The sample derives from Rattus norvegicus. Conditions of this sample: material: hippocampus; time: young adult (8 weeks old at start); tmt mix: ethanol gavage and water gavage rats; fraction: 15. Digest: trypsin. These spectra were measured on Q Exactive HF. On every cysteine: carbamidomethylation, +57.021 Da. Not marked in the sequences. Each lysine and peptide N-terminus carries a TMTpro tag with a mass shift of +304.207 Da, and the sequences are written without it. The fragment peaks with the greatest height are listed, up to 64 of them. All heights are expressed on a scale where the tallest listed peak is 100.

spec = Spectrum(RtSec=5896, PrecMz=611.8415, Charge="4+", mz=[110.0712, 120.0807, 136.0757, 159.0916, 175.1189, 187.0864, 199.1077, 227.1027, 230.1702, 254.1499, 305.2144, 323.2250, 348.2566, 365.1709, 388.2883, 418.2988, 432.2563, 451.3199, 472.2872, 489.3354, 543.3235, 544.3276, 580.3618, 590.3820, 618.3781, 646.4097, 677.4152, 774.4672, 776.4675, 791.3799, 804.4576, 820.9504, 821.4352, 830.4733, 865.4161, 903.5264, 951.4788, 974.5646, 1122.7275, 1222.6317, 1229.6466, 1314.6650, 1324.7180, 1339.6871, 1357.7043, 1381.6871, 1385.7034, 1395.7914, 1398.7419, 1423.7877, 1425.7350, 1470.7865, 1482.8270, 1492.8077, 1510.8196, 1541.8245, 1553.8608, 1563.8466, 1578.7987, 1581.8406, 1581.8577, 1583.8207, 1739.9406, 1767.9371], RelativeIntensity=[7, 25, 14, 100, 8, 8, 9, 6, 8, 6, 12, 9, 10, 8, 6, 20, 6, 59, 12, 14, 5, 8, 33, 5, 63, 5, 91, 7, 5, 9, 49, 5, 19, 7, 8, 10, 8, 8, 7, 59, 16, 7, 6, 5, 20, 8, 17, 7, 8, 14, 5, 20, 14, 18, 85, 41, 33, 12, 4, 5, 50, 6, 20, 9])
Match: no reliable match
Observed mass: 2443.337 Da